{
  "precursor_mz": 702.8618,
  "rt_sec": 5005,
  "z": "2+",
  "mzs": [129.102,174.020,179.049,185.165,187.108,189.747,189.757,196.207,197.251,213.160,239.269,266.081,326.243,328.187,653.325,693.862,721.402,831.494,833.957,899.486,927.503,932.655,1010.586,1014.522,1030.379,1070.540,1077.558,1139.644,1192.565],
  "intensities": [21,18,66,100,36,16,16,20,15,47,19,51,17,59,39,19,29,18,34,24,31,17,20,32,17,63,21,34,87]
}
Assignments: 179.049 = y1, 185.165 = a2, 213.160 = b2, 266.081 = y2, 328.187 = b3, 653.325 = y11++, 693.862 = precursor-H2O++, 1139.644 = b10, 1192.565 = y10
Sequences that fit:
  VLDVVRKEAESC[+57.0215] - confident, 99%
Calculated monoisotopic mass: 1403.7079 Da; Cleavages seen: 5 of 11; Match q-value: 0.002; Precursor neutral mass: 1403.709 Da; Stretches of unproven order: V4-E10

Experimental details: The sample derives from Trichoplusia ni. Sample conditions: strain: High Five cells; material: purified recombinant human UBR4/KCMF1/CALM1 complex with copurified insect proteins; extract: HisTrap affinity and size-exclusion purification. Proteolysis: Asp-N. Fragment spectra were generated by HCD and measured on Orbitrap Exploris 480.